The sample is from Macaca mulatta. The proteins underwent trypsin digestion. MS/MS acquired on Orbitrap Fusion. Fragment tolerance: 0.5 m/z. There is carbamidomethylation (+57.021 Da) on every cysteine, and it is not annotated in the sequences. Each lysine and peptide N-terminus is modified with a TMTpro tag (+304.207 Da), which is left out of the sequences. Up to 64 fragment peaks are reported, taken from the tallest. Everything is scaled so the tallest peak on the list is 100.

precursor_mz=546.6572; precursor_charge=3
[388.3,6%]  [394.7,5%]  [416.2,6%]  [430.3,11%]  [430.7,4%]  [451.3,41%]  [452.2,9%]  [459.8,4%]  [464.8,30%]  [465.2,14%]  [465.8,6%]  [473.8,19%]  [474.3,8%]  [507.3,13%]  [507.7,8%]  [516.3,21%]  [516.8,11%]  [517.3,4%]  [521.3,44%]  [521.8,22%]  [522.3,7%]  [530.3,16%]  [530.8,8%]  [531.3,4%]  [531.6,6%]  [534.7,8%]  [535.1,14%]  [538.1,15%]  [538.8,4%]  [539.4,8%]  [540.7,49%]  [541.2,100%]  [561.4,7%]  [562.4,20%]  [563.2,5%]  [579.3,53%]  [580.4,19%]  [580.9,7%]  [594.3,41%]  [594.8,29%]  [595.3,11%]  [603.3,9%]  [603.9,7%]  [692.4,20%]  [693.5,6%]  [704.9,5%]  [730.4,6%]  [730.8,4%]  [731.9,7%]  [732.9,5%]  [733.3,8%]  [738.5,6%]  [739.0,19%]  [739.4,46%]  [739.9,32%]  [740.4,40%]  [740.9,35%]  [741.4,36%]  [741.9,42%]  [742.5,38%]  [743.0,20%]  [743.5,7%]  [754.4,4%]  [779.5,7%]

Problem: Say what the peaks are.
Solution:
451.3,y1
452.2,y1 iso1
465.2,b1
474.3,y5++
516.3,b6++
530.8,y6++
540.7,precursor-H2O+++
594.3,b7++

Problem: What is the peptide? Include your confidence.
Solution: CIIPNERK - fairly high, 85%

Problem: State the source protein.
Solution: Myosin-6 (EGK_18031, G7MX48), residues 674 to 681 (shared; other genes: 1).

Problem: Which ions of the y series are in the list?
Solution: y1, y5 and y6.

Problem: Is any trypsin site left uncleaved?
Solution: Cleavage was missed after R7, for a total of 1.